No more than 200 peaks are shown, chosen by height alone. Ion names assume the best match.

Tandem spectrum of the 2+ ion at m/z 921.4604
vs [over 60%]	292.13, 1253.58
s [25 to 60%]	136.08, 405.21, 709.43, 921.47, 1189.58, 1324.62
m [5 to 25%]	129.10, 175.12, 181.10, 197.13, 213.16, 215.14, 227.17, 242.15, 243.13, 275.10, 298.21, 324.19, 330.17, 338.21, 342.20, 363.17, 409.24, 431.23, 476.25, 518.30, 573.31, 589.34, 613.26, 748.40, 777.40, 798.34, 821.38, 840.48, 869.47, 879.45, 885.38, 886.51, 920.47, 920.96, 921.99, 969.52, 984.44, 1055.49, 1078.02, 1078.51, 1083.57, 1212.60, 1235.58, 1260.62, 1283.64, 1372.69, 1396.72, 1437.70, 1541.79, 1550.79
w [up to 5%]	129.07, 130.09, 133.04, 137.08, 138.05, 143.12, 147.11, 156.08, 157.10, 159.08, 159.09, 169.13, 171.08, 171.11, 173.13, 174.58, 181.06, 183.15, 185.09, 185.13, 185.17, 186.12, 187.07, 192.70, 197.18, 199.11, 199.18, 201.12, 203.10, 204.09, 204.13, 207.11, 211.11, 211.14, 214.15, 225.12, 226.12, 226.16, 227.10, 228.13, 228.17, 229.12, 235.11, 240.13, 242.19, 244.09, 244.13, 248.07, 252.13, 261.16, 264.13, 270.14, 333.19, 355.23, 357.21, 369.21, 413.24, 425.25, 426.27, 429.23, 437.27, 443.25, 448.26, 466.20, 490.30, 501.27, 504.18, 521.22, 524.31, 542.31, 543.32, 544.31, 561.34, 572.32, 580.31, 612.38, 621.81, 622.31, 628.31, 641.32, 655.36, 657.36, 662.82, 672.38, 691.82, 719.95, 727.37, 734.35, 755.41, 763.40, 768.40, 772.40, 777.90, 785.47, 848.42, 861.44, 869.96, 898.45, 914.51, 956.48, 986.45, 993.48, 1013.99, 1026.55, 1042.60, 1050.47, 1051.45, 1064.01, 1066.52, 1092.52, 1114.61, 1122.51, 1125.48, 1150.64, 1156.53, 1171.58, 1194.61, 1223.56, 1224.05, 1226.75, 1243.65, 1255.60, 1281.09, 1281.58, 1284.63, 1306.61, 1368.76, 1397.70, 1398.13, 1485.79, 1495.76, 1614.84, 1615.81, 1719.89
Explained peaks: 147.11 -> y1 +K; 204.13 -> y2 +G; 466.20 -> y4 +M[Oxidation]D; 613.26 -> y5 +F; 798.34 -> y7 +GQ; 885.38 -> y8 +S; 984.44 -> y9 +V; 1055.49 -> y10 +A; 1156.53 -> y11 +T; 1253.58 -> y12 +P; 1324.62 -> y13 +A; 662.82 -> y13^2; 1437.70 -> y14 +L; 1550.79 -> y15 +I; 292.13 -> b2 +YQ; 405.21 -> b3 +I; 518.30 -> b4 +L; 589.34 -> b5 +A; 129.10 -> y1-H2O; 130.09 -> y1-NH3; 186.12 -> y2-H2O; 821.38 -> y8-CH4SO; 1189.58 -> y12-CH4SO; 1235.58 -> y12-H2O; 1260.62 -> y13-CH4SO; 1306.61 -> y13-H2O; 1614.84 -> y16-CH4SO; 275.10 -> b2-NH3; 501.27 -> b4-NH3; 572.32 -> b5-NH3; 1026.55 -> b10-H2O; 1083.57 -> b11-H2O; 264.13 -> a2; 490.30 -> a4; 561.34 -> a5; 143.12 -> internal-AV-CO; 171.11 -> internal-AV; 181.10 -> internal-PT-H2O; 185.13 -> internal-LA; 199.11 -> internal-PT; 199.18 -> internal-IL-CO; 214.15 -> internal-QI-CO; 226.12 -> internal-VSG-H2O; 227.17 -> internal-IL; 242.15 -> internal-QI; 244.13 -> internal-VSG; 270.14 -> internal-APT; 298.21 -> internal-ILA; 355.23 -> internal-QIL; 369.21 -> internal-PTAV; 426.27 -> internal-QILA; 136.08 -> imm Y; 137.08 -> imm Y+i
Likeliest peptide: YQILAPTAVSGQFM[Oxidation]DGK, 0.99
Modifications: oxidation on M14 | Elemental formula: C82H128N20O26S | Mass error: +1.8 ppm | Share of listed intensity explained: 49% | Bond coverage: 13 of 16 | Species: Nematostella vectensis

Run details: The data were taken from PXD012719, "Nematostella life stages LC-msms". Taxon: Nematostella vectensis. The proteins were cleaved with trypsin. The spectra were recorded on Q Exactive. Fragments with a clear isotope pattern were recalculated as singly charged ions.